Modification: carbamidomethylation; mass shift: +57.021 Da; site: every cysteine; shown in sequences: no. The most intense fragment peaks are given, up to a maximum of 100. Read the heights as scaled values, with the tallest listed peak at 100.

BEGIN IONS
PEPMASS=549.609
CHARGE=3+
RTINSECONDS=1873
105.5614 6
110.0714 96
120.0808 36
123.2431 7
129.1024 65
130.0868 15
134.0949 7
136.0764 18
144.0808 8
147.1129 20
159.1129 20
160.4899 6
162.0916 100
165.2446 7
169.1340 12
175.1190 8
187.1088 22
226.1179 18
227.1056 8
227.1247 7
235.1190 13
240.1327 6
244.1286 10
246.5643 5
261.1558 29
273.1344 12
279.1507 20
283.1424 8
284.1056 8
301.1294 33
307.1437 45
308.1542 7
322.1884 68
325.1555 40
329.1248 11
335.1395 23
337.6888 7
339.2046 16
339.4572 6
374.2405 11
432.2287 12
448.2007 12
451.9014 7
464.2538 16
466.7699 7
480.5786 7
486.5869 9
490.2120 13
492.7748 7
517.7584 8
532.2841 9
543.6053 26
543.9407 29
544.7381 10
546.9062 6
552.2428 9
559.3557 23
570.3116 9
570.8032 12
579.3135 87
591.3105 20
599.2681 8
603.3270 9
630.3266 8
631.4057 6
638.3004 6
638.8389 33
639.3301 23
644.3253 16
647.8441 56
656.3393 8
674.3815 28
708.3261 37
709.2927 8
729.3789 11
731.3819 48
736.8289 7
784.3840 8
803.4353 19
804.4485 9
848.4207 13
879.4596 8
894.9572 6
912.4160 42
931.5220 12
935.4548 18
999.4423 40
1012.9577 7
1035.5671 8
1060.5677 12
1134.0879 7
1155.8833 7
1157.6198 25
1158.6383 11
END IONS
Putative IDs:
  (ac)-FYHPEKEDGKLNK: firm, 99%
Mods: acetylation on the N-terminus
Chemical formula: C75H111N19O23
Calculated mass: 1645.8100 Da
Cleavages seen: 11 of 12
Ions assigned: immonium H at 110.07, immonium F at 120.08, y1-H2O at 129.10, y1-NH3 at 130.09, immonium Y at 136.08, y1 at 147.11, a1 at 162.09, int(HP) at 235.12, y2-NH3 at 244.13, y2 at 261.16, int(YH-CO) at 273.13, int(YH) at 301.13, a2 at 325.16, b2-H2O at 335.14, y3 at 374.24, y11+++ at 432.23, y12+++ at 486.59, b3 at 490.21, precursor-H2O+++ at 543.61, precursor-NH3+++ at 543.94, b8++ at 544.74, y5 at 559.36, y10-H2O++ at 570.31, y10-NH3++ at 570.80, y10++ at 579.31, int(PEKED) at 599.27, y11-H2O++ at 638.84, y11-NH3++ at 639.33, y11++ at 647.84, y6 at 674.38, y12++ at 729.38, y7 at 803.44, y8 at 931.52, y9 at 1060.57, y10 at 1157.62

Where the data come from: organism=Homo sapiens. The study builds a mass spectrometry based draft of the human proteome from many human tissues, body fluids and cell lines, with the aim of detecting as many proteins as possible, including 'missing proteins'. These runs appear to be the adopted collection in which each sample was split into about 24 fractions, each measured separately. The peptides come from proteins digested with trypsin. Fragmentation was carried out by HCD.